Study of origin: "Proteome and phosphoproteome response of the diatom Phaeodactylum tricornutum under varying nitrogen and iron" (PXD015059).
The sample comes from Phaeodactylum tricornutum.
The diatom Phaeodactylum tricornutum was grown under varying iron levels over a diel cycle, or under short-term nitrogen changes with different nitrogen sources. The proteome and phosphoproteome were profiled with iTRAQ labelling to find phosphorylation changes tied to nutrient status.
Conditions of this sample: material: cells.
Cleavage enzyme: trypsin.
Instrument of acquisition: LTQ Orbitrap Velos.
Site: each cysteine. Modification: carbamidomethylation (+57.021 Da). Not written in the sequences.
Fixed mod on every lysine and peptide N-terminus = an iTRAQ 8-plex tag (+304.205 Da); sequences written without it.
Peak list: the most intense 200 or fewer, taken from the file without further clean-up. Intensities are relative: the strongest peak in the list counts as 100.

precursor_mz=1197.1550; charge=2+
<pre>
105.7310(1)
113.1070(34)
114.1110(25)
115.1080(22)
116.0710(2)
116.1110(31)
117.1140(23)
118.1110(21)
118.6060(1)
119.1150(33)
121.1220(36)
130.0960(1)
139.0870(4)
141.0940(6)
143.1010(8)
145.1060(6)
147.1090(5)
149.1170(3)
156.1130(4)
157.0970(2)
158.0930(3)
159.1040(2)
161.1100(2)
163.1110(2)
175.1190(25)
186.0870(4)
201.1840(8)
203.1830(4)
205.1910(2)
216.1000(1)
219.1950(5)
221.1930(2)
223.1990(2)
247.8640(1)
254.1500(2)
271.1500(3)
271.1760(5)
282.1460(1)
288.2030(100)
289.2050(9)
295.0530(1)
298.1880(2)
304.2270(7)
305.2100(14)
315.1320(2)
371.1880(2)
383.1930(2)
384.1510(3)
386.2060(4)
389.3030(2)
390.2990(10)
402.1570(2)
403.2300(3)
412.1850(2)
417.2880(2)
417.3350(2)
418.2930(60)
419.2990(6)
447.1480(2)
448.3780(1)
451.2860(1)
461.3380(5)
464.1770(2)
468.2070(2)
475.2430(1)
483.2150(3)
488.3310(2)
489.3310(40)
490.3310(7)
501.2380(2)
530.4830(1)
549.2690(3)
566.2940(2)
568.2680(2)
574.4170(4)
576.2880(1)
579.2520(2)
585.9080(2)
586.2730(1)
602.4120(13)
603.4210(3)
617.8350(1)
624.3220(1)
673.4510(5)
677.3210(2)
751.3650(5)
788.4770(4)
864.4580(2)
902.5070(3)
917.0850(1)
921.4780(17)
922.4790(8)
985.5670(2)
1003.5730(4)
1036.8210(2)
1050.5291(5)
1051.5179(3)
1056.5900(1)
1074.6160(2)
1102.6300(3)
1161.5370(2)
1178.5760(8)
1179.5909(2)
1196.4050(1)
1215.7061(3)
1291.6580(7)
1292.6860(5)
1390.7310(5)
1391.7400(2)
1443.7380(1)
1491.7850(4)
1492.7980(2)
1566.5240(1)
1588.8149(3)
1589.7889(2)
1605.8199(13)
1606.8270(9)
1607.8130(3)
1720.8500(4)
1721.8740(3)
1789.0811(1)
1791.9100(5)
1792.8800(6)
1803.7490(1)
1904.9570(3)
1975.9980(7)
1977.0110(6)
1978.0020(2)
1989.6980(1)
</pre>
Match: IAIADNTVIQEGLGQYN(deam)IR
Confidence in the match: confident, 99%
PTMs: deamidation on N17
Chemical formula: C98[13C]7H173N28[15N]O34
Matched intensity: 80%
Taxon: Phaeodactylum tricornutum
Residues the ladder does not order: G14-Q15
Ion assignments: 175.1190 y1; 288.2030 y2; 403.2300 y3; 566.2940 y4; 751.3650 y6; 864.4580 y7; 921.4780 y8; 1050.5291 y9; 1178.5760 y10; 1291.6580 y11; 1390.7310 y12; 1491.7850 y13; 1605.8199 y14; 1720.8500 y15; 1791.9100 y16; 1904.9570 y17; 1975.9980 y18; 418.2930 b1; 489.3310 b2; 602.4120 b3; 673.4510 b4; 788.4770 b5; 902.5070 b6; 1003.5730 b7; 1102.6300 b8; 1215.7061 b9; 158.0930 y1-NH3; 271.1760 y2-NH3; 386.2060 y3-NH3; 549.2690 y4-NH3; 677.3210 y5-NH3; 1161.5370 y10-NH3; 1588.8149 y14-NH3; 985.5670 b7-H2O; 390.2990 a1; 461.3380 a2; 574.4170 a3; 186.0870 internal-GQ; 464.1770 internal-GQYN(deam); 305.2100 intact tag; 113.1070 tag reporter; 114.1110 tag reporter; 115.1080 tag reporter; 116.1110 tag reporter; 117.1140 tag reporter; 118.1110 tag reporter; 119.1150 tag reporter; 121.1220 tag reporter; 289.2050 y2 iso1; 419.2990 b1 iso1; 490.3310 b2 iso1; 603.4210 b3 iso1; 922.4790 y8 iso1; 1391.7400 y12 iso1; 1492.7980 y13 iso1; 1606.8270 y14 iso1; 1977.0110 y18 iso1; 1978.0020 y18 iso2